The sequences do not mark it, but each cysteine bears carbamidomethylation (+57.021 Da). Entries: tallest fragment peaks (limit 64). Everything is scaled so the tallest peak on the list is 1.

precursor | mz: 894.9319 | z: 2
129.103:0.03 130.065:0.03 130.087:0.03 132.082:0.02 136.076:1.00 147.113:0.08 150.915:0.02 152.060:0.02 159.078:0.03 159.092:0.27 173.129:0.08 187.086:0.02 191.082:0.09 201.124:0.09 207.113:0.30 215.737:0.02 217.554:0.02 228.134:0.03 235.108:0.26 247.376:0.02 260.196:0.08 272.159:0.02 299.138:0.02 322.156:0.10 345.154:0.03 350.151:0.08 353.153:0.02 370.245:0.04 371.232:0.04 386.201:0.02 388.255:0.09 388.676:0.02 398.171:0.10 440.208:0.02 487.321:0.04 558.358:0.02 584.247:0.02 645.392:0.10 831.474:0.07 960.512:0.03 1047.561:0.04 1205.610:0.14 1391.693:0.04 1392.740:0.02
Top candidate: AYYWGTSEWSAVQIK (99%)
Modified residues: none | Precursor error: -1.5 ppm | Backbone bonds with an ion: 12 of 14 | Source protein: NADP-dependent oxidoreductase domain-containing protein (SMACR_00541, A0A8S8ZX50) | Location: 214-228 | Organism: Sordaria macrospora | Measured neutral mass: 1787.849 Da | Cleavage: one end was not made by the enzyme
Explained peaks: y1 at 147.113 | y2 at 260.196 | y3 at 388.255 | y4 at 487.321 | y5 at 558.358 | y6 at 645.392 | y7 at 831.474 | y8 at 960.512 | y9 at 1047.561 | y11 at 1205.610 | y12 at 1391.693 | b2 at 235.108 | b3 at 398.171 | b4 at 584.247 | y1-18 at 129.103 | y1-17 at 130.087 | y3-18 at 370.245 | y3-17 at 371.232 | a2 at 207.113 | int. GT at 159.078 | int. VQ at 228.134 | int. YW-28 at 322.156 | int. WGT at 345.154 | int. YW at 350.151 | int. SAVQ at 386.201 | imm. Y at 136.076 | imm. W at 159.092

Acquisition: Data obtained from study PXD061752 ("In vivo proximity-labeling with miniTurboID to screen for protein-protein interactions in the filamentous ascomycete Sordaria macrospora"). Sample origin: Sordaria macrospora. Mycelium grown 3 days in BMM, biotin pulse; lysis, Strep-Tactin affinity capture of biotinylated proteins, SDS-PAGE, in-gel trypsin digestion, C18 StageTips; nanoLC C18 on Q Exactive HF, data-dependent top10 HCD; MaxQuant LFQ. Conditions of this sample: material: mycelium, biotin affinity-enriched proteins; medium: Biomalt maize medium. Proteolysis: trypsin. Acquisition instrument: Q Exactive HF. The software merged each recognised isotope cluster into one peak at charge 1.